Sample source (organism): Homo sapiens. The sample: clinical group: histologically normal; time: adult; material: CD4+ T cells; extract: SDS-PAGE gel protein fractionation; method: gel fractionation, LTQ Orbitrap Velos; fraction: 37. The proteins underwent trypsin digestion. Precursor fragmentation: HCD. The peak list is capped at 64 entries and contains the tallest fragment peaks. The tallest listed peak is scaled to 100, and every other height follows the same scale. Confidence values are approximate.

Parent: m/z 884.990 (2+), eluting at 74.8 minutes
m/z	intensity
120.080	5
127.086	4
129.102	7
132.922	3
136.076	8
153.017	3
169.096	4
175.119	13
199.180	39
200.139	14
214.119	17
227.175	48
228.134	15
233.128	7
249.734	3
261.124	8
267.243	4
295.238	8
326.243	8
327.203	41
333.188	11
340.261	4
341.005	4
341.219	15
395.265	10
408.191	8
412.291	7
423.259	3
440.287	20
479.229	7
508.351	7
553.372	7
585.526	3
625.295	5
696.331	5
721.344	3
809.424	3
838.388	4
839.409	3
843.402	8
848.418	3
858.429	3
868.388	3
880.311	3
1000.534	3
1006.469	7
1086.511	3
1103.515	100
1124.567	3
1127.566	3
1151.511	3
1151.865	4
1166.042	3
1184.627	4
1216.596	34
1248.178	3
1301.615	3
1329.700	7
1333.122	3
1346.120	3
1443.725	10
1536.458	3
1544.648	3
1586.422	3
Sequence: ILVNILPYFAYEGTR, 99%
Chemical formula: C85H129N19O22
Calculated mass: 1767.9560 Da
Source protein: Serine-protein kinase ATM (ATM, Q13315)
Residues: 1290-1304
Species: Homo sapiens
Neutral mass: 1767.965 Da
Residues whose order the peaks leave open: Y11-E12, G13-T14
Matched peaks:
120.080	5	imm. F
127.086	4	?
129.102	7	?
132.922	3	?
136.076	8	imm. Y
153.017	3	?
169.096	4	?
175.119	13	y1
199.180	39	a2
200.139	14	int. NI-CO
214.119	17	int. VN
227.175	48	b2
228.134	15	int. NI
233.128	7	int. PY-CO
249.734	3	?
261.124	8	int. PY
267.243	4	?
295.238	8	?
326.243	8	b3
327.203	41	int. LVN
333.188	11	y3
340.261	4	?
341.005	4	?
341.219	15	int. NIL
395.265	10	?
408.191	8	int. PYF
412.291	7	a4
423.259	3	b4-NH3
440.287	20	b4
479.229	7	int. PYFA
508.351	7	?
553.372	7	b5
585.526	3	?
625.295	5	y5
696.331	5	y6
721.344	3	?
809.424	3	?
838.388	4	?
839.409	3	?
843.402	8	y7
848.418	3	?
858.429	3	?
868.388	3	?
880.311	3	?
1000.534	3	?
1006.469	7	y8
1086.511	3	?
1103.515	100	y9
1124.567	3	?
1127.566	3	?
1151.511	3	?
1151.865	4	?
1166.042	3	?
1184.627	4	?
1216.596	34	y10
1248.178	3	?
1301.615	3	?
1329.700	7	?
1333.122	3	?
1346.120	3	?
1443.725	10	y12
1536.458	3	?
1544.648	3	?
1586.422	3	?